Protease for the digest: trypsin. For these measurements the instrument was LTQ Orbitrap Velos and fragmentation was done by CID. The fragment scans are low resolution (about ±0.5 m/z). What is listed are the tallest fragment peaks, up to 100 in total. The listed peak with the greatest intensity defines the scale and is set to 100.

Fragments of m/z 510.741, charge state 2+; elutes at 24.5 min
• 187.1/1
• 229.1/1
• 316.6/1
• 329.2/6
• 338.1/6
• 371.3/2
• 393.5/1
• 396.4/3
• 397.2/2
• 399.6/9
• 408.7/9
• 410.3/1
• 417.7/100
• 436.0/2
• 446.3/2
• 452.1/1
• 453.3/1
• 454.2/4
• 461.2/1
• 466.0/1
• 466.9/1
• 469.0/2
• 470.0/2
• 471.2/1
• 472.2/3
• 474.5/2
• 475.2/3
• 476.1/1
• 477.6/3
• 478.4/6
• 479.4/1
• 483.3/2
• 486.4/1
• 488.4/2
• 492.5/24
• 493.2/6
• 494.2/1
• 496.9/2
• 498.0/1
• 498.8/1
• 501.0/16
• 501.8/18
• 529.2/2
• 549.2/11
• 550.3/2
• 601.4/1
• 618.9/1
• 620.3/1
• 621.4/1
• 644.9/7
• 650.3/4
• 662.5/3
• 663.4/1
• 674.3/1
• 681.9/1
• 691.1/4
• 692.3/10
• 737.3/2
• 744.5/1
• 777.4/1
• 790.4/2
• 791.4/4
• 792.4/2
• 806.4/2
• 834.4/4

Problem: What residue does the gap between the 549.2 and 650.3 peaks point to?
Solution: For a gap of 101.1, the match is threonine (T), with residue mass 101.0.

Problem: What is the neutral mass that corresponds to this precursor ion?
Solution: Subtract 1.00728 from the m/z and multiply the result by 2: 1019.467 Da.

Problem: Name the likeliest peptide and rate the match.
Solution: ADPSTGYPGR [confident, 99%]

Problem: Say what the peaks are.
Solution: 329.2 -> y3 | 408.7 -> y8-H2O 2+ | 417.7 -> y8 2+ | 454.2 -> b5-H2O | 472.2 -> b5 | 501.8 -> parent-H2O 2+ | 549.2 -> y5 | 550.3 -> y5 isotope | 650.3 -> y6 | 692.3 -> b7 | 834.4 -> y8

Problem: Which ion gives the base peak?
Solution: The peak at m/z 417.7 is assigned to y8 2+, which represents the last 8 residues (PSTGYPGR), charge 2+.

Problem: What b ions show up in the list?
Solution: b5 and b7.

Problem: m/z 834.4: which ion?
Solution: m/z 834.4 represents y8, namely the last 8 residues (PSTGYPGR), charge 1+.